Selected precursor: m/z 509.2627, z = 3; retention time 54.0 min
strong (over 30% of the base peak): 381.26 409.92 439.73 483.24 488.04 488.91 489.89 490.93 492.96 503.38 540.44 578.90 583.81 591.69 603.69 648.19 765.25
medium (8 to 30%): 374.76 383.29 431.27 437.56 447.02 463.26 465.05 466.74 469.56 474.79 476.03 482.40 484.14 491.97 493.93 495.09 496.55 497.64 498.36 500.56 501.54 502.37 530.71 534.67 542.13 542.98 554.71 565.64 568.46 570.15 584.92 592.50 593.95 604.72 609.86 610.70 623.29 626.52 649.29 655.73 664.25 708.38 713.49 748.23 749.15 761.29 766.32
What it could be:
* (+57.02)-RSFSILGNFQDGK - 0.45
Measured neutral mass: 1524.766 Da
Fragment matches:
- 381.26: b(6)(2+)
- 439.73: y(8)(2+)
- 540.44: b(9)(2+)
- 765.25: y(7)
- 503.38: precursor-18(3+)
- 409.92: b(7)(2+)
- 766.32: y(7)+i
- 383.29: y(7)(2+)
- 708.38: y(6)
- 761.29: b(6)
- 496.55: y(9)(2+)
- 466.74: b(8)(2+)

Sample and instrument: The protease used was trypsin. Precursor fragmentation: CID. Expect fragment mass errors of up to 0.5 m/z.